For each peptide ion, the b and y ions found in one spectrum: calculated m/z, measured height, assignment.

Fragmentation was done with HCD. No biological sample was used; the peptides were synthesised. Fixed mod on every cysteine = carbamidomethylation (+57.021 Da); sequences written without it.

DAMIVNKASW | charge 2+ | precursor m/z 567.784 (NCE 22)
187.07	150	b2
205.10	280	y1
292.13	210	y2
318.11	669	b3
363.17	20	y3
409.23	30	y7 2+
431.20	340	b4
465.74	30	b9 2+
474.75	260	y8 2+
491.26	40	y4
530.26	90	b5
605.30	300	y5
644.31	10	b6
704.37	999	y6
772.40	20	b7
817.46	529	y7
843.44	170	b8
930.47	310	b9
948.50	110	y8

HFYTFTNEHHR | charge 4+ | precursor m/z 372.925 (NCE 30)
175.12	669	y1
225.12	170	y3 2+
275.13	110	b4 2+
285.13	999	b2
289.64	90	y4 2+
312.18	559	y2
346.66	260	y5 2+
397.19	649	y6 2+
402.19	170	y9 3+
448.20	280	b3
449.24	460	y3
470.72	170	y7 2+
521.25	30	y8 2+
549.25	140	b4
578.28	320	y4
692.32	230	y5
696.31	20	b5
793.37	90	y6

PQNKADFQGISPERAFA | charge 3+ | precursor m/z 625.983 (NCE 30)
226.12	50	b2
237.12	30	y2
340.16	60	b3
345.68	270	y6 2+
389.20	120	y7 2+
401.20	30	b7 2+
464.26	50	y4
465.23	30	b8 2+
468.26	20	b4
493.74	90	b9 2+
539.29	30	b5
550.28	30	b10 2+
593.30	60	y5
593.80	20	b11 2+
654.32	60	b6
690.36	779	y6
768.89	30	y14 2+
777.39	999	y7
801.39	50	b7
820.41	40	b15 2+
890.47	90	y8
929.45	30	b8
947.49	300	y9
986.47	150	b9

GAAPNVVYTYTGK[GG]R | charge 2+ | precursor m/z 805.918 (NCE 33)
129.07	50	b2
175.12	60	y1
200.10	30	b3
297.16	10	b4
474.28	60	y3
510.27	80	b6
575.33	110	y4
609.34	30	b7
706.37	70	y11 2+
738.39	190	y5
839.44	380	y6
1002.50	999	y7
1101.57	739	y8
1200.64	180	y9
1314.68	130	y10
1411.73	110	y11

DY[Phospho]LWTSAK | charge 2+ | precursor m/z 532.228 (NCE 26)
147.11	120	y1
218.15	90	y2
305.18	300	y3
353.20	10	y6 2+
359.06	999	b2
406.23	529	y4
472.15	380	b3
474.71	10	y7 2+
592.31	759	y5
658.23	90	b4
705.39	719	y6
759.27	30	b5
948.42	50	y7

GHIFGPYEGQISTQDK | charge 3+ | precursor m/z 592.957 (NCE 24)
147.11	20	y1
195.09	50	b2
262.14	60	y2
305.16	160	b6 2+
308.17	80	b3
346.18	80	y6 2+
386.69	120	b7 2+
390.20	50	y3
410.21	30	y7 2+
438.72	50	y8 2+
451.21	260	b8 2+
455.24	70	b4
479.72	130	b9 2+
491.25	160	y4
503.25	20	y9 2+
512.26	190	b5
543.75	170	b10 2+
578.28	999	y5
600.30	100	b11 2+
609.31	90	b6
633.30	20	y11 2+
643.81	30	b12 2+
661.81	20	y12 2+
691.36	589	y6
735.35	10	y13 2+
772.38	340	b7
819.42	110	y7
860.42	30	y15 2+
876.44	320	y8
901.42	250	b8
958.44	90	b9
1005.48	70	y9
1086.50	280	b10
1168.55	10	y10